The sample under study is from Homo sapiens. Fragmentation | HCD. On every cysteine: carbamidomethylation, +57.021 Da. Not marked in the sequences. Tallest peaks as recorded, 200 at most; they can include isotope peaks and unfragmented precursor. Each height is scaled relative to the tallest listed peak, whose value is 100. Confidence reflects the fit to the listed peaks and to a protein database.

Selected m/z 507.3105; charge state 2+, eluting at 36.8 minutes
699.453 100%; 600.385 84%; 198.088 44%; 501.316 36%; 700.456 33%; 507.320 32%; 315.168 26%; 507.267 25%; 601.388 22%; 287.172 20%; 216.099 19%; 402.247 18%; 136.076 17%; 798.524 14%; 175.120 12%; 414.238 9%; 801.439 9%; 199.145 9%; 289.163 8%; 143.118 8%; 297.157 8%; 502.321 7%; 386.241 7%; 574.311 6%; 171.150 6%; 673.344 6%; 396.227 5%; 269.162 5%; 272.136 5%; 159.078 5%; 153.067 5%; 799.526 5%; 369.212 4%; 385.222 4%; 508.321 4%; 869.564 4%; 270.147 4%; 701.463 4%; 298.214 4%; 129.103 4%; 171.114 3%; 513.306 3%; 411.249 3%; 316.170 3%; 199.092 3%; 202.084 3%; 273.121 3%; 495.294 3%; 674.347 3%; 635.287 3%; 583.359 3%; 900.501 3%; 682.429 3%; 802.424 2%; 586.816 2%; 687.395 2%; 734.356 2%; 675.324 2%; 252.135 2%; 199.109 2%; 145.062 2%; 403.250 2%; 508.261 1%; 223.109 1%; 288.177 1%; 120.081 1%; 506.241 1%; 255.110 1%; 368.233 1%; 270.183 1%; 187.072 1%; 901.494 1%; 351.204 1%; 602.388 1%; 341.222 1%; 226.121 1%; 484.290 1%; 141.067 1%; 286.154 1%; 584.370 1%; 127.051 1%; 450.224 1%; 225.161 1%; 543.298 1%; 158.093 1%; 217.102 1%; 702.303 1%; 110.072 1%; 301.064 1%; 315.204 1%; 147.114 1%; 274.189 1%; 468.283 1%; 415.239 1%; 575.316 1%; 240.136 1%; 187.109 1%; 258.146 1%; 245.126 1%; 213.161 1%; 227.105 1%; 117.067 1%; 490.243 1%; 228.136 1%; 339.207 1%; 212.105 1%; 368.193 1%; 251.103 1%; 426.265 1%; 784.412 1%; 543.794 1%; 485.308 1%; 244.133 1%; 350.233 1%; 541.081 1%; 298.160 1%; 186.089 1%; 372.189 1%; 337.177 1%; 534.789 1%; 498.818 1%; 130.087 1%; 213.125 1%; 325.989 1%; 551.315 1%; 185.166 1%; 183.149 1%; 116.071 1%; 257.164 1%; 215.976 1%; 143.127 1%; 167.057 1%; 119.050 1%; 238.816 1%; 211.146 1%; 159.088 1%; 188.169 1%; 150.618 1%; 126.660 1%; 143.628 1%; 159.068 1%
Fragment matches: 175.120 y1 +R, 289.163 y2 +N, 402.247 y3 +L, 501.316 y4 +V, 600.385 y5 +V, 699.453 y6 +V, 350.233 y6^2+, 798.524 y7 +V, 869.564 y8 +A, 145.062 b2 +GS, 216.099 b3 +A, 315.168 b4 +V, 414.238 b5 +V, 513.306 b6 +V, 158.093 y1-NH3, 272.136 y2-NH3, 385.222 y3-NH3, 484.290 y4-NH3, 583.359 y5-NH3, 682.429 y6-NH3, 127.051 b2-H2O, 198.088 b3-H2O, 297.157 b4-H2O, 396.227 b5-H2O, 495.294 b6-H2O, 117.067 a2, 287.172 a4, 386.241 a5, 485.308 a6, 141.067 internal SA-H2O, 143.118 internal AV-CO, 159.078 internal SA, 171.114 internal AV, 171.150 internal VV-CO, 185.166 internal VL-CO, 199.145 internal VV, 213.161 internal VL, 228.136 internal LN, 240.136 internal SAV-H2O, 258.146 internal SAV, 270.183 internal AVV, 298.214 internal VVV, 199.092 b3-H2O iso1, 217.102 b3 iso1, 288.177 a4 iso1, 298.160 b4-H2O iso1, 316.170 b4 iso1, 403.250 y3 iso1, 415.239 b5 iso1, 502.321 y4 iso1, 601.388 y5 iso1, 602.388 y5 iso2, 700.456 y6 iso1, 701.463 y6 iso2, 799.526 y7 iso1
Suggested sequence: GSAVVVVLNR (confidence 99%)
Molecular formula: C44H80N14O13
Monoisotopic mass: 1012.6029 Da
Explained intensity: 74%
Cleavages seen: 8 of 9
Taxon: Homo sapiens
Residues the ladder does not order: G1-S2